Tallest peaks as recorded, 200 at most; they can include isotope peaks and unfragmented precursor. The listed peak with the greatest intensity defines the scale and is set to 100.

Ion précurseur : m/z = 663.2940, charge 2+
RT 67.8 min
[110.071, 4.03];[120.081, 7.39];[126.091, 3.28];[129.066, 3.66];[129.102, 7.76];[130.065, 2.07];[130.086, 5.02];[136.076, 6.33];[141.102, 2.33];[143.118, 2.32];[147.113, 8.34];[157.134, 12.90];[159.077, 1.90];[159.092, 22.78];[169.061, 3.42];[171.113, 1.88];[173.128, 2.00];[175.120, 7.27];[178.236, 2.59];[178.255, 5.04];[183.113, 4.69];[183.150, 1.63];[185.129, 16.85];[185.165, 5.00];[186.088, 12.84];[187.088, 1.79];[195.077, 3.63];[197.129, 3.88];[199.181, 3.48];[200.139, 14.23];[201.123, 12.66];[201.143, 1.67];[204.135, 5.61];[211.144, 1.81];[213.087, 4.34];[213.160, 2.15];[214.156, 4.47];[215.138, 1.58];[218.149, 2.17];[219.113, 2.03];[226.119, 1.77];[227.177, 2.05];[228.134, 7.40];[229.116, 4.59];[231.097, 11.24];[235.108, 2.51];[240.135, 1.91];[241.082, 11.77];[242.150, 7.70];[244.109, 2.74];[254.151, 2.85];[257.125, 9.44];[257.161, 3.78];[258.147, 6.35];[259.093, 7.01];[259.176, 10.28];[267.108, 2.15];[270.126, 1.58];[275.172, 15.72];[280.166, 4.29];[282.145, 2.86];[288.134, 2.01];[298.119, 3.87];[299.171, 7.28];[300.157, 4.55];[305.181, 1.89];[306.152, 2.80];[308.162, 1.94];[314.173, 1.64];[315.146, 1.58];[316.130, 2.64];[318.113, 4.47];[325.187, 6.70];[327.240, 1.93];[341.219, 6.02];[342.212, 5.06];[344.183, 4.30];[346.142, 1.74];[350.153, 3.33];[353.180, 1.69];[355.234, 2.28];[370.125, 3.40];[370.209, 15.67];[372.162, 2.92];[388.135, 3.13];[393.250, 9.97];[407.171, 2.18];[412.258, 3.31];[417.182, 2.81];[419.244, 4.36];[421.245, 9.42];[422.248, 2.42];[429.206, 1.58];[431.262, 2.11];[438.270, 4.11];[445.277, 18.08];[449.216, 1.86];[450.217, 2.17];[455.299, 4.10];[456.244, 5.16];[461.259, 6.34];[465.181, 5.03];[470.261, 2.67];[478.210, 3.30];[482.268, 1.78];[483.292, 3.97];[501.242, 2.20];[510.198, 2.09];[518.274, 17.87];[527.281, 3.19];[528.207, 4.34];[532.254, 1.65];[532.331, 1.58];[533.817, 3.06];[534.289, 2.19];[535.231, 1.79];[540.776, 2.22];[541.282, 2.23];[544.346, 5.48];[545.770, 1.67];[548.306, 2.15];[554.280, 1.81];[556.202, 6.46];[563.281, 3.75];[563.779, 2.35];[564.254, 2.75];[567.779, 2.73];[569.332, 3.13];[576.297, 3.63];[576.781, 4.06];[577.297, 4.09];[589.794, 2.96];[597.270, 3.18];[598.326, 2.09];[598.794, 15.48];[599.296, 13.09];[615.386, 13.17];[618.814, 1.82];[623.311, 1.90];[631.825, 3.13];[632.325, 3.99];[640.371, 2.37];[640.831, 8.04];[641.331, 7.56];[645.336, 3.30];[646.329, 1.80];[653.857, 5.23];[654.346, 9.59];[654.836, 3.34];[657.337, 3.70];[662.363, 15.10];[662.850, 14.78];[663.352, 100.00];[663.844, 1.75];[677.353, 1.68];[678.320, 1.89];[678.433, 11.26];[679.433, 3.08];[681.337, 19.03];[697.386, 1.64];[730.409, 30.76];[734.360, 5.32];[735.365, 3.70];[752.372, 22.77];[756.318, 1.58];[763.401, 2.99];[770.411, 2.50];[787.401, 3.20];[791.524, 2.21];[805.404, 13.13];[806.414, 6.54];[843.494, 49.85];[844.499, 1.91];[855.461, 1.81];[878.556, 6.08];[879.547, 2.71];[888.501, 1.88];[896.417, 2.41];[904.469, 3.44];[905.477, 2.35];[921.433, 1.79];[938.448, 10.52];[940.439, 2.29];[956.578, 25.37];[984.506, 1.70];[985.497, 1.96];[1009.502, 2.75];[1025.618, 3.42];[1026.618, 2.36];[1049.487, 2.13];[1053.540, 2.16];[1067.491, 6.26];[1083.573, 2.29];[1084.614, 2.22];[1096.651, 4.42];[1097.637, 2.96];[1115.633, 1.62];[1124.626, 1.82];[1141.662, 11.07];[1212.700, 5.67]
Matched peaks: y1-18 (129.102) | y1-17 (130.086) | imm. Y (136.076) | y1 (147.113) | imm. W (159.092) | a2 (231.097) | b2-18 (241.082) | y2-18 (257.161) | y2-17 (258.147) | b2 (259.093) | y2 (275.172) | b3-18 (370.125) | b3 (388.135) | int YGW (407.171) | int WAYG (478.210) | y4-17 (501.242) | y4 (518.274) | int YGWQ (535.231) | b4-18 (556.202) | y5 (681.337) | y6 (752.372) | y7-17 (921.433) | y7 (938.448) | y8-18 (1049.487) | y8 (1067.491)
Call: EEEWAYGWQK (near certain)
PTMs: none; Molecular formula: C62H80N14O19; Monoisotopic mass: 1324.5724 Da; Mass error: +0.8 ppm; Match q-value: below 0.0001; Neutral mass: 1324.573 Da; Order taken from the database: G7-W8
Likely co-fragmented peptide: QIVVDIPDVNGR, 2+, precursor 662.87. Ions: y1 (175.120) | b2 (242.150) | b3 (341.219) | y6 (657.337) | y7 (770.411) | y9 (984.506)

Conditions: The sample is from Moorella thermoacetica ATCC 39073. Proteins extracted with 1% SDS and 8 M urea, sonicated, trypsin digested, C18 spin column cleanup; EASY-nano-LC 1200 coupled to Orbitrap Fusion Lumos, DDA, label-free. Experimental condition: strain: ATCC 39073. Digestion: trypsin. The measurements used Orbitrap Fusion Lumos as the mass spectrometer and HCD for fragmentation.